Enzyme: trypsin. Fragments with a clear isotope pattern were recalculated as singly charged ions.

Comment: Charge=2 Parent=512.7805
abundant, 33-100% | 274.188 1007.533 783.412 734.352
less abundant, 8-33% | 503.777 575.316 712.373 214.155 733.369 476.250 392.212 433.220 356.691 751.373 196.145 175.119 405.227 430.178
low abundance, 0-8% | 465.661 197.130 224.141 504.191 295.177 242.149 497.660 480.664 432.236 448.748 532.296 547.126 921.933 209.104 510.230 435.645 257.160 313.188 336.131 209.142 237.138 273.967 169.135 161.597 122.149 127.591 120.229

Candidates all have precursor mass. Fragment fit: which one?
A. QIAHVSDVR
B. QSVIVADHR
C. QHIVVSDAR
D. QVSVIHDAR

A, QIAHVSDVR.

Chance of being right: 99%
Peak assignments:
274.188 → y2
783.412 → y7
734.352 → b7-NH3
503.777 → prec-H2O 2+
575.316 → y5
712.373 → y6
214.155 → a2
733.369 → b7-H2O
476.250 → y4
392.212 → y7 2+
433.220 → b4-NH3
356.691 → y6 2+
751.373 → b7
175.119 → y1
224.141 → b2-H2O
295.177 → b3-H2O
242.149 → b2
432.236 → b4-H2O
448.748 → y8 2+
209.104 → int. AH
257.160 → y2-NH3
313.188 → b3